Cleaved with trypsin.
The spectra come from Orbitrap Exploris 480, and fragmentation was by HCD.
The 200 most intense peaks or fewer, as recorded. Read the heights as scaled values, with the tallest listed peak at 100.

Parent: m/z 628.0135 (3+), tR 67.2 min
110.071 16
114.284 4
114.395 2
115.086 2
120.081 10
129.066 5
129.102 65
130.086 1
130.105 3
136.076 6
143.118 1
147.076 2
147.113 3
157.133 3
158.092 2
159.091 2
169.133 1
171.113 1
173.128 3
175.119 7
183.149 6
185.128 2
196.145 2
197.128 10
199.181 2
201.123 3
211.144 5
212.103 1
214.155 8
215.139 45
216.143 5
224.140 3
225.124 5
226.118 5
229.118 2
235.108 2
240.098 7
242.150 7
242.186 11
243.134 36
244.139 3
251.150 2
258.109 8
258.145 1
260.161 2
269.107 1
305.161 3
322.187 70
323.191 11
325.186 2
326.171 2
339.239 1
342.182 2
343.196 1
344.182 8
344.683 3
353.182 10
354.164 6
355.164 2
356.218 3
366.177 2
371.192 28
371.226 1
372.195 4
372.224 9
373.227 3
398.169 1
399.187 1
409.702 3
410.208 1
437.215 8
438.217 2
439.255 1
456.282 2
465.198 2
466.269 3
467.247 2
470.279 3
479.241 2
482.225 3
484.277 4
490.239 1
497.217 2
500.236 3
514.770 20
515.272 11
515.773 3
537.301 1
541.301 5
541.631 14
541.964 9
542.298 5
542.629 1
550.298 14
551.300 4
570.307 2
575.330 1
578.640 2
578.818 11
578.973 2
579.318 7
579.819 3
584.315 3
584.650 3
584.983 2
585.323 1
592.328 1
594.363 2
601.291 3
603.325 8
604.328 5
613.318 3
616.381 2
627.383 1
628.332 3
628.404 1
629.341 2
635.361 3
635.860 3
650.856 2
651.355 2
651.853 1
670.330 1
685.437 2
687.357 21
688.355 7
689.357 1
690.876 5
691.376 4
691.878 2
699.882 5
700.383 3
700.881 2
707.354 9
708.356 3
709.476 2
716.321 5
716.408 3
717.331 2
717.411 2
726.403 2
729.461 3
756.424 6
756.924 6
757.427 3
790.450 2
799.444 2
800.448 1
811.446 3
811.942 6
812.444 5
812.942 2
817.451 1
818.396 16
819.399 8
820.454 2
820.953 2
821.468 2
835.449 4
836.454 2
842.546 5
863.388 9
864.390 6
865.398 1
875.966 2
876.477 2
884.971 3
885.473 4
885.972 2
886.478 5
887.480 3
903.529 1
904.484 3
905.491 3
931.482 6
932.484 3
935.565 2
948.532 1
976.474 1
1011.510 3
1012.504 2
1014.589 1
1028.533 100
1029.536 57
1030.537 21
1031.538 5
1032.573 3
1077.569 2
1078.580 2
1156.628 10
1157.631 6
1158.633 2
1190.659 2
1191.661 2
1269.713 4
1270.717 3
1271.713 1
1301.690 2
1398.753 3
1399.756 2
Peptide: LEQLELKPIMHLDFR (99%)
Modifications: none
Theoretical neutral mass: 1881.0182 Da
Error: +0.2 ppm
Bond coverage: 14 of 14
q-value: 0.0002
Neutral mass: 1881.019 Da
Peptide ends: one end was not made by the enzyme
Order taken from the database: none
Interpreted peaks: y1+ 175.12; y2+ 322.19; y3+ 437.22; y4+ 550.30; y5+ 687.36; y5++ 344.18; y6+ 818.40; y6++ 409.70; y7+ 931.48; y8+ 1028.53; y8++ 514.77; y9+ 1156.63; y9++ 578.82; y10+ 1269.71; y10++ 635.36; y11+ 1398.75; y11++ 699.88; y12++ 756.42; y13++ 820.45; y14++ 884.97; b2+ 243.13; b3+ 371.19; b4+ 484.28; b5+ 613.32; b6+ 726.40; y1-NH3+ 158.09; y2-NH3+ 305.16; y5-NH3+ 670.33; y8-NH3+ 1011.51; y9-NH3++ 570.31; y11-H2O++ 690.88; y13-H2O++ 811.45; y13-NH3++ 811.94; y14-H2O++ 875.97; b2-H2O+ 225.12; b3-H2O+ 353.18; b3-NH3+ 354.16; b4-H2O+ 466.27; b4-NH3+ 467.25; a2+ 215.14; a3+ 343.20; a4+ 456.28; a5+ 585.32; internal PI-CO 183.15; internal LD-CO 201.12; internal PI 211.14; internal QL-CO 214.16; internal LD 229.12; internal EQ-H2O 240.10; internal QL 242.15; internal LK 242.19; internal HL 251.15; internal EQ 258.11; internal MH 269.11; internal LKP 339.24; internal PIM 342.18; internal LEL 356.22; internal HLD 366.18; internal ELK 371.23; internal KPIM 470.28; internal PIMH 479.24; internal MHLD 497.22; internal EQLE 500.24; internal PIMHL 592.33; internal PIMHLD 707.35; imm H 110.07; imm F 120.08; a2+ isotope 216.14; b2+ isotope 244.14; y2+ isotope 323.19; y5++ isotope 344.68; b3+ isotope 372.20; y6++ isotope 410.21; y3+ isotope 438.22; y8++ isotope 515.27; y8++ 2nd isotope 515.77; y4+ isotope 551.30; y9++ isotope 579.32; y9++ 2nd isotope 579.82; y10++ isotope 635.86; y5+ isotope 688.36; y5+ 2nd isotope 689.36; y11-H2O++ isotope 691.38; y11-H2O++ 2nd isotope 691.88; y11++ isotope 700.38; y11++ 2nd isotope 700.88; internal PIMHLD isotope 708.36; y12++ isotope 756.92; y12++ 2nd isotope 757.43; y13-NH3++ isotope 812.44; y13-NH3++ 2nd isotope 812.94; y6+ isotope 819.40; y13++ isotope 820.95; y14++ isotope 885.47; y14++ 2nd isotope 885.97; y7+ isotope 932.48; y8-NH3+ isotope 1012.50; y8+ isotope 1029.54; y8+ 2nd isotope 1030.54; y8+ 3rd isotope 1031.54; y9+ isotope 1157.63; y9+ 2nd isotope 1158.63; y10+ isotope 1270.72; y10+ 2nd isotope 1271.71; y11+ isotope 1399.76